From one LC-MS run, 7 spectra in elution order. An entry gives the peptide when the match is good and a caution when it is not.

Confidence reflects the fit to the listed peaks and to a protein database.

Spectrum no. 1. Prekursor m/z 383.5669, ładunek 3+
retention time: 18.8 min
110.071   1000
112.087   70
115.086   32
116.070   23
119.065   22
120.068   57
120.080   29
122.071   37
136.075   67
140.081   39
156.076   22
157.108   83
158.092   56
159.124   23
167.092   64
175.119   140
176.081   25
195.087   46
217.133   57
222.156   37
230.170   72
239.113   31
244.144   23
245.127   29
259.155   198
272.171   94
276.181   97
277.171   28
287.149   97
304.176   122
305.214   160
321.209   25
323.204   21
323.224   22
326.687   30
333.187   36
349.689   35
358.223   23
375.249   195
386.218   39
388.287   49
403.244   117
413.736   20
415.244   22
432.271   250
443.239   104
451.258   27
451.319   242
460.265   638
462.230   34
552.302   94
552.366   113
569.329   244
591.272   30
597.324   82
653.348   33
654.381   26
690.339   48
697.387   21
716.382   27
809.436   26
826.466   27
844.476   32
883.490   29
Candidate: RFVGHTK[TMTpro]
Probability: 0.95
Precursor error: +0.2 ppm; Bonds covered: 5 of 6
Peaks accounted for:
110.071   1000 imm. H
112.087   70 imm. R-NH3
115.086   32 ?
116.070   23 ?
119.065   22 ?
120.068   57 ?
120.080   29 imm. F
122.071   37 ?
136.075   67 ?
140.081   39 ?
156.076   22 ?
157.108   83 ?
158.092   56 ?
159.124   23 ?
167.092   64 internal GH-CO
175.119   140 ?
176.081   25 ?
195.087   46 internal GH
217.133   57 ?
222.156   37 ?
230.170   72 ?
239.113   31 internal HT
244.144   23 ?
245.127   29 ?
259.155   198 ?
272.171   94 ?
276.181   97 a2+
277.171   28 ?
287.149   97 b2-NH3+
304.176   122 b2+
305.214   160 whole tag
321.209   25 ?
323.204   21 ?
323.224   22 ?
326.687   30 ?
333.187   36 ?
349.689   35 b6++
358.223   23 ?
375.249   195 a3+
386.218   39 b3-NH3+
388.287   49 ?
403.244   117 b3+
413.736   20 ?
415.244   22 ?
432.271   250 a4+
443.239   104 b4-NH3+
451.258   27 ?
451.319   242 y1+
460.265   638 b4+
462.230   34 ?
552.302   94 ?
552.366   113 y2+
569.329   244 a5+
591.272   30 ?
597.324   82 b5+
653.348   33 ?
654.381   26 ?
690.339   48 ?
697.387   21 ?
716.382   27 ?
809.436   26 ?
826.466   27 ?
844.476   32 ?
883.490   29 ?

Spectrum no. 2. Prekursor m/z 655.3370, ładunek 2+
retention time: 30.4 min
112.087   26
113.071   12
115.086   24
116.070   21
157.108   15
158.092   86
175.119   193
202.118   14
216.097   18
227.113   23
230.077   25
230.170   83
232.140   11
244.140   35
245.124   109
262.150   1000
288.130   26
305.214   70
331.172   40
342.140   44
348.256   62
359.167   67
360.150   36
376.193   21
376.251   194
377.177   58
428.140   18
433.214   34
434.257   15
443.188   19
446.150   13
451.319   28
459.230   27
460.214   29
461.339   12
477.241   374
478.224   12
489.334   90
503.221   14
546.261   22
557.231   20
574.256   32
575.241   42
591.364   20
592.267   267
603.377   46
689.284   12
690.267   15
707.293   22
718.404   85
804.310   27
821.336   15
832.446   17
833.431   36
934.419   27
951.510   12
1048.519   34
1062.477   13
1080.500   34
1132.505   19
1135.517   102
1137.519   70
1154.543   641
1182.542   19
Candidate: [TMTpro]-AINDNTN[Deamidated]SR
Probability: 0.90
Close rivals: [TMTpro]-AINDN[Deamidated]TNSR - 0.10
Precursor error: -0.0 ppm; Bonds covered: 8 of 8
Peaks accounted for under the best match:
112.087   26 imm. R-NH3
113.071   12 ?
115.086   24 ?
116.070   21 ?
157.108   15 y1-H2O+
158.092   86 y1-NH3+
175.119   193 y1+
202.118   14 ?
216.097   18 internal NT
227.113   23 ?
230.077   25 internal ND
230.170   83 ?
232.140   11 ?
244.140   35 y2-H2O+
245.124   109 y2-NH3+
262.150   1000 y2+
288.130   26 ?
305.214   70 whole tag
331.172   40 ?
342.140   44 ?
348.256   62 a1+
359.167   67 y3-H2O+
360.150   36 y3-NH3+
376.193   21 ?
376.251   194 b1+
377.177   58 y3+
428.140   18 ?
433.214   34 ?
434.257   15 ?
443.188   19 ?
446.150   13 internal DNTN[Deamidated]
451.319   28 ?
459.230   27 ?
460.214   29 y4-H2O+
461.339   12 a2+
477.241   374 ?
478.224   12 y4+
489.334   90 b2+
503.221   14 ?
546.261   22 ?
557.231   20 ?
574.256   32 y5-H2O+
575.241   42 y5-NH3+
591.364   20 ?
592.267   267 y5+
603.377   46 b3+
689.284   12 y6-H2O+
690.267   15 y6-NH3+
707.293   22 y6+
718.404   85 b4+
804.310   27 y7-NH3+
821.336   15 y7+
832.446   17 b5+
833.431   36 ?
934.419   27 y8+
951.510   12 ?
1048.519   34 b7+
1062.477   13 ?
1080.500   34 ?
1132.505   19 ?
1135.517   102 ?
1137.519   70 ?
1154.543   641 ?
1182.542   19 ?

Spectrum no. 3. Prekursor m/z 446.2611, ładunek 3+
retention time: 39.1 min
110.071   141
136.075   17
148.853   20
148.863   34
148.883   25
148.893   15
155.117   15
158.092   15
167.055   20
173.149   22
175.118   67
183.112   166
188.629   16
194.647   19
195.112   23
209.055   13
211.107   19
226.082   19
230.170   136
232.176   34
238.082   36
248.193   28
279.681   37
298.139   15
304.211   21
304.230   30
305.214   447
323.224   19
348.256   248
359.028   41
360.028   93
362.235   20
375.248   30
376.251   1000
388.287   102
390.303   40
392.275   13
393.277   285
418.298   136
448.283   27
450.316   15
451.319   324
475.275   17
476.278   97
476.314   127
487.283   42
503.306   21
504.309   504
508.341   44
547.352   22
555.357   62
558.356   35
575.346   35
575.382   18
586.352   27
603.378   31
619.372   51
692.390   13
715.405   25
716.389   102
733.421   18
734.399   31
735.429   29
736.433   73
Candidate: [TMTpro]-AQVN[Ammonia-loss]EGK[TMTpro]
Probability: 0.60
Peaks accounted for:
110.071   141 ?
136.075   17 ?
148.853   20 ?
148.863   34 ?
148.883   25 ?
148.893   15 ?
155.117   15 ?
158.092   15 ?
167.055   20 ?
173.149   22 ?
175.118   67 ?
183.112   166 ?
188.629   16 ?
194.647   19 ?
195.112   23 ?
209.055   13 ?
211.107   19 ?
226.082   19 ?
230.170   136 ?
232.176   34 ?
238.082   36 ?
248.193   28 ?
279.681   37 ?
298.139   15 ?
304.211   21 ?
304.230   30 ?
305.214   447 whole tag
323.224   19 ?
348.256   248 a1+
359.028   41 ?
360.028   93 ?
362.235   20 ?
375.248   30 ?
376.251   1000 b1+
388.287   102 ?
390.303   40 ?
392.275   13 ?
393.277   285 ?
418.298   136 ?
448.283   27 ?
450.316   15 ?
451.319   324 y1+
475.275   17 ?
476.278   97 ?
476.314   127 a2+
487.283   42 b2-NH3+
503.306   21 ?
504.309   504 b2+
508.341   44 y2+
547.352   22 ?
555.357   62 ?
558.356   35 ?
575.346   35 ?
575.382   18 a3+
586.352   27 b3-NH3+
603.378   31 b3+
619.372   51 y3-H2O+
692.390   13 ?
715.405   25 ?
716.389   102 y4-H2O+
733.421   18 ?
734.399   31 y4+
735.429   29 ?
736.433   73 ?

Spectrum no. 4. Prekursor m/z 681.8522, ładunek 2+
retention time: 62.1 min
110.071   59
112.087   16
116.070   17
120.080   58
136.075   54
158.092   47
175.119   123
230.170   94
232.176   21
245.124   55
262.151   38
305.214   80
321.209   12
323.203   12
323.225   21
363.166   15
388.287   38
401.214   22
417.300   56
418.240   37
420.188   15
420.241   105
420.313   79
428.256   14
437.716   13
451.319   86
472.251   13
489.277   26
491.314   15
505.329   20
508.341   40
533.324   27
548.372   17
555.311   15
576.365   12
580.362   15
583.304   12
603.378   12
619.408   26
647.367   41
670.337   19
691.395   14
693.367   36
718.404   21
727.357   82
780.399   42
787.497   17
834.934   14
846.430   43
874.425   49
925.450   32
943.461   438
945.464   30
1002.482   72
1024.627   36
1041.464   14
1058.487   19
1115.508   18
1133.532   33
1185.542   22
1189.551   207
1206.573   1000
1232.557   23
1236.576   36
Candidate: [TMTpro]-DYSGFAGVSR
Probability: 0.99
Precursor error: -0.1 ppm; Bonds covered: 9 of 9
Peaks accounted for:
110.071   59 ?
112.087   16 imm. R-NH3
116.070   17 ?
120.080   58 imm. F
136.075   54 imm. Y
158.092   47 y1-NH3+
175.119   123 y1+
230.170   94 ?
232.176   21 ?
245.124   55 y2-NH3+
262.151   38 y2+
305.214   80 whole tag
321.209   12 ?
323.203   12 ?
323.225   21 ?
363.166   15 internal SGFA
388.287   38 ?
401.214   22 y4-NH3+
417.300   56 ?
418.240   37 y4+
420.188   15 ?
420.241   105 b1+
420.313   79 ?
428.256   14 ?
437.716   13 ?
451.319   86 ?
472.251   13 y5-NH3+
489.277   26 y5+
491.314   15 ?
505.329   20 ?
508.341   40 ?
533.324   27 ?
548.372   17 ?
555.311   15 a2+
576.365   12 ?
580.362   15 ?
583.304   12 b2+
603.378   12 ?
619.408   26 ?
647.367   41 ?
670.337   19 b3+
691.395   14 ?
693.367   36 y7+
718.404   21 ?
727.357   82 b4+
780.399   42 y8+
787.497   17 ?
834.934   14 ?
846.430   43 a5+
874.425   49 b5+
925.450   32 y9-H2O+
943.461   438 y9+
945.464   30 b6+
1002.482   72 b7+
1024.627   36 ?
1041.464   14 ?
1058.487   19 ?
1115.508   18 ?
1133.532   33 ?
1185.542   22 ?
1189.551   207 ?
1206.573   1000 ?
1232.557   23 ?
1236.576   36 ?

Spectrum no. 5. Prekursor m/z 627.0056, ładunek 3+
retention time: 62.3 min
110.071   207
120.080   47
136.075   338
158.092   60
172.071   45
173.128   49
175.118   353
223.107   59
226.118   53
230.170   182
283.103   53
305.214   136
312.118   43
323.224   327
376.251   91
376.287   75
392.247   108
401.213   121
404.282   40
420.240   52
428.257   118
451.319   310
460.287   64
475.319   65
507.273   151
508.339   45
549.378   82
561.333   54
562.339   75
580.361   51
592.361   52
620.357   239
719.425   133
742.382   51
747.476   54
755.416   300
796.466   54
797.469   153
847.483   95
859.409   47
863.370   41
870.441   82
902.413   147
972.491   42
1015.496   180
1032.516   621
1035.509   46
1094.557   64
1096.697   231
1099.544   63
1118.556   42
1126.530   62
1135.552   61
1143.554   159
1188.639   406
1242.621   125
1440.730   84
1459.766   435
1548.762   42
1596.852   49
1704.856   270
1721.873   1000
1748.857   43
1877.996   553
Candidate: [TMTpro]-DSIVQLC[Carbamidomethyl]TTRPER
Probability: 0.99
Precursor error: -0.2 ppm; Bonds covered: 7 of 12
Peaks accounted for:
110.071   207 ?
120.080   47 ?
136.075   338 ?
158.092   60 y1-NH3+
172.071   45 ?
173.128   49 ?
175.118   353 y1+
223.107   59 ?
226.118   53 ?
230.170   182 ?
283.103   53 ?
305.214   136 whole tag
312.118   43 ?
323.224   327 ?
376.251   91 ?
376.287   75 ?
392.247   108 a1+
401.213   121 y3+
404.282   40 ?
420.240   52 b1+
428.257   118 ?
451.319   310 ?
460.287   64 ?
475.319   65 ?
507.273   151 b2+
508.339   45 ?
549.378   82 ?
561.333   54 ?
562.339   75 ?
580.361   51 ?
592.361   52 a3+
620.357   239 b3+
719.425   133 b4+
742.382   51 y6-NH3+
747.476   54 ?
755.416   300 ?
796.466   54 ?
797.469   153 ?
847.483   95 b5+
859.409   47 ?
863.370   41 ?
870.441   82 ?
902.413   147 y7-NH3+
972.491   42 ?
1015.496   180 y8-NH3+
1032.516   621 y8+
1035.509   46 ?
1094.557   64 ?
1096.697   231 ?
1099.544   63 ?
1118.556   42 ?
1126.530   62 ?
1135.552   61 ?
1143.554   159 y9-NH3+
1188.639   406 ?
1242.621   125 y10-NH3+
1440.730   84 ?
1459.766   435 y12+
1548.762   42 ?
1596.852   49 ?
1704.856   270 ?
1721.873   1000 ?
1748.857   43 ?
1877.996   553 ?

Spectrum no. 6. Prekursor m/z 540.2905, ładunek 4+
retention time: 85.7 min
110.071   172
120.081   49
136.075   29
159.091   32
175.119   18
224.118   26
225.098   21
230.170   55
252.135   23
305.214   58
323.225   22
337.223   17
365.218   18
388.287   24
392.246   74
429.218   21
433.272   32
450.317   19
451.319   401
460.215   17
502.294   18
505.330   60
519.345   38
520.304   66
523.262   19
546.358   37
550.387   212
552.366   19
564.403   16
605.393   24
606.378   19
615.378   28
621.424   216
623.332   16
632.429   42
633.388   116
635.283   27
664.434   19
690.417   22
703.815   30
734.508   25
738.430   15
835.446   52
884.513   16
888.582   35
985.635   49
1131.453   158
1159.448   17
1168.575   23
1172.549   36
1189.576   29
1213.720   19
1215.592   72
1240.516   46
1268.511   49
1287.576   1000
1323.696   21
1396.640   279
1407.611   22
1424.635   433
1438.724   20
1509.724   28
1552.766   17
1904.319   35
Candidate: [TMTpro]-SLTNDWEDHLAVK[TMTpro] with a sodium ion in place of a proton (+21.982 Da) (unlocalised)
Probability: 0.90
Peaks accounted for:
110.071   172 imm. H
120.081   49 ?
136.075   29 ?
159.091   32 imm. W
175.119   18 ?
224.118   26 ?
225.098   21 ?
230.170   55 ?
252.135   23 ?
305.214   58 whole tag
323.225   22 ?
337.223   17 ?
365.218   18 ?
388.287   24 ?
392.246   74 b1+
429.218   21 ?
433.272   32 ?
450.317   19 ?
451.319   401 y1+
460.215   17 ?
502.294   18 ?
505.330   60 b2+
519.345   38 ?
520.304   66 ?
523.262   19 ?
546.358   37 ?
550.387   212 y2+
552.366   19 ?
564.403   16 ?
605.393   24 ?
606.378   19 b3+
615.378   28 ?
621.424   216 y3+
623.332   16 ?
632.429   42 ?
633.388   116 ?
635.283   27 ?
664.434   19 ?
690.417   22 ?
703.815   30 b9-H2O++
734.508   25 y4+
738.430   15 ?
835.446   52 b5+
884.513   16 ?
888.582   35 ?
985.635   49 ?
1131.453   158 ?
1159.448   17 ?
1168.575   23 ?
1172.549   36 b7+
1189.576   29 ?
1213.720   19 ?
1215.592   72 ?
1240.516   46 ?
1268.511   49 ?
1287.576   1000 b8+
1323.696   21 y8+
1396.640   279 a9+
1407.611   22 b9-NH3+
1424.635   433 b9+
1438.724   20 y9+
1509.724   28 ?
1552.766   17 y10+
1904.319   35 ?

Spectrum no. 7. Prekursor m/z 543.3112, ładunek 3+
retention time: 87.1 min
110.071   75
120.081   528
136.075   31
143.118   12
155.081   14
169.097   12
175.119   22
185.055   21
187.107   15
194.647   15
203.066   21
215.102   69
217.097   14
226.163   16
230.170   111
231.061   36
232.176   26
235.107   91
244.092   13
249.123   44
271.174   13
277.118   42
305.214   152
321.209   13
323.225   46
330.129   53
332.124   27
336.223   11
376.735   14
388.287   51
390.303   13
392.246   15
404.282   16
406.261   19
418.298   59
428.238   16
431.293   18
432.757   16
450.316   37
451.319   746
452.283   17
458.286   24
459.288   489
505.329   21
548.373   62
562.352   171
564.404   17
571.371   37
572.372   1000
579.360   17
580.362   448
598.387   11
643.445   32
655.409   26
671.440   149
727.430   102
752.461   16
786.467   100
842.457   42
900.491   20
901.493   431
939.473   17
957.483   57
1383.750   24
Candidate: [TMTpro]-PGLVDDFEK[TMTpro]
Probability: 0.99
Precursor error: +0.2 ppm; Bonds covered: 7 of 8
Peaks accounted for:
110.071   75 ?
120.081   528 imm. F
136.075   31 ?
143.118   12 ?
155.081   14 ?
169.097   12 ?
175.119   22 ?
185.055   21 ?
187.107   15 internal VD-CO
194.647   15 ?
203.066   21 internal DD-CO
215.102   69 internal VD
217.097   14 ?
226.163   16 y1++
230.170   111 ?
231.061   36 internal DD
232.176   26 ?
235.107   91 ?
244.092   13 ?
249.123   44 internal FE-CO
271.174   13 ?
277.118   42 internal FE
305.214   152 whole tag
321.209   13 ?
323.225   46 ?
330.129   53 internal VDD
332.124   27 ?
336.223   11 ?
376.735   14 ?
388.287   51 ?
390.303   13 ?
392.246   15 ?
404.282   16 ?
406.261   19 ?
418.298   59 ?
428.238   16 ?
431.293   18 a2+
432.757   16 ?
450.316   37 ?
451.319   746 y1+
452.283   17 ?
458.286   24 ?
459.288   489 b2+
505.329   21 ?
548.373   62 ?
562.352   171 y2-H2O+
564.404   17 ?
571.371   37 ?
572.372   1000 b3+
579.360   17 ?
580.362   448 y2+
598.387   11 ?
643.445   32 a4+
655.409   26 ?
671.440   149 b4+
727.430   102 y3+
752.461   16 ?
786.467   100 b5+
842.457   42 y4+
900.491   20 ?
901.493   431 b6+
939.473   17 y5-H2O+
957.483   57 y5+
1383.750   24 ?

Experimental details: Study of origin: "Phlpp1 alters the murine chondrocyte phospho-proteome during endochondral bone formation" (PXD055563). The sample originates from Mus musculus. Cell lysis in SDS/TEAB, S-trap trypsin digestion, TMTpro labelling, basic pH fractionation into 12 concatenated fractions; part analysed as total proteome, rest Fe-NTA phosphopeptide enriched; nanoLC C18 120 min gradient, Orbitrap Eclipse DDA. Sample conditions: material: chondrocytes; extract: total protein (unenriched); fraction: 02. The peptides result from digestion with trypsin.